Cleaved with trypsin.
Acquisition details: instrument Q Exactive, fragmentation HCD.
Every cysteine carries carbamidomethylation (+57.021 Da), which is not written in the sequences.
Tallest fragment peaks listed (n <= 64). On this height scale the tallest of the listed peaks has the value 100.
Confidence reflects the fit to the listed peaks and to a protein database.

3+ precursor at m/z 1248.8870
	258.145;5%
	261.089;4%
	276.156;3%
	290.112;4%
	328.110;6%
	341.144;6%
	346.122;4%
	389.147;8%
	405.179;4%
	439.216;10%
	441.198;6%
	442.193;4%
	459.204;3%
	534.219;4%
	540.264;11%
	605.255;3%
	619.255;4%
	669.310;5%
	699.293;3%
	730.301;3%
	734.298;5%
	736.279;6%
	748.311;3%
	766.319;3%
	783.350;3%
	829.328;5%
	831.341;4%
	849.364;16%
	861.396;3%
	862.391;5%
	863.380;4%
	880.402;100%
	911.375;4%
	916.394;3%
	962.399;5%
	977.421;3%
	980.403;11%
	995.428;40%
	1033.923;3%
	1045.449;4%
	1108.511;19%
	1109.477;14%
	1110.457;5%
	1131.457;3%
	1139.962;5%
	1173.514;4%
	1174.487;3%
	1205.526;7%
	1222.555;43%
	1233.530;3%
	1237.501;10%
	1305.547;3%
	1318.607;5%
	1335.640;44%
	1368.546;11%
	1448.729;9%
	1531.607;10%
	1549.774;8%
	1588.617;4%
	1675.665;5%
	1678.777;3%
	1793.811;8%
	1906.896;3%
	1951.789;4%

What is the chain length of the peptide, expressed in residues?
31 residues long.

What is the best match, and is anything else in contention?
1) M[Oxidation]KEESDIMEQMYGSYIDETILNLDPNETYEK [0.99]

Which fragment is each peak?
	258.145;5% y2-H2O
	261.089;4% internal ME
	276.156;3% y2
	290.112;4% unknown
	328.110;6% internal EES-H2O
	341.144;6% internal PNE
	346.122;4% internal EES
	389.147;8% internal MEQ
	405.179;4% b3
	439.216;10% y3
	441.198;6% unknown
	442.193;4% internal PNET
	459.204;3% internal IDET
	534.219;4% b4
	540.264;11% y4
	605.255;3% internal PNETY
	619.255;4% b10^2
	669.310;5% y5
	699.293;3% unknown
	730.301;3% unknown
	734.298;5% internal PNETYE
	736.279;6% b6
	748.311;3% unknown
	766.319;3% b12^2
	783.350;3% y6
	829.328;5% b14-H2O^2
	831.341;4% b7-H2O
	849.364;16% b7
	861.396;3% unknown
	862.391;5% y7-H2O
	863.380;4% y7-NH3
	880.402;100% y7
	911.375;4% unknown
	916.394;3% unknown
	962.399;5% b8-H2O
	977.421;3% y8-H2O
	980.403;11% b8
	995.428;40% y8
	1033.923;3% b17^2
	1045.449;4% b9-CH4SO
	1108.511;19% y9
	1109.477;14% unknown
	1110.457;5% unknown
	1131.457;3% unknown
	1139.962;5% b19-H2O^2
	1173.514;4% b10-CH4SO
	1174.487;3% unknown
	1205.526;7% b20^2
	1222.555;43% y10
	1233.530;3% unknown
	1237.501;10% b10
	1305.547;3% unknown
	1318.607;5% y22^2
	1335.640;44% y11
	1368.546;11% b11
	1448.729;9% y12
	1531.607;10% b12
	1549.774;8% y13
	1588.617;4% b13
	1675.665;5% b14
	1678.777;3% unknown
	1793.811;8% y15
	1906.896;3% y16
	1951.789;4% b16

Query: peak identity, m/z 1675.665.
The annotation at m/z 1675.665 is b14, which stands for the first 14 residues (MKEESDIMEQMYGS), charge 1+.

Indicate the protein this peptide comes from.
MAGUK p55 subfamily member 2 (TRIADDRAFT_63748, B3RRY4, Trichoplax adhaerens), residues 506 to 536.

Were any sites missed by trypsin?
Yes, 1: after K2.

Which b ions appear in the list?
b3, b4, b6, b7, b8, b10, b11, b12, b13, b14, b16, b17 and b20.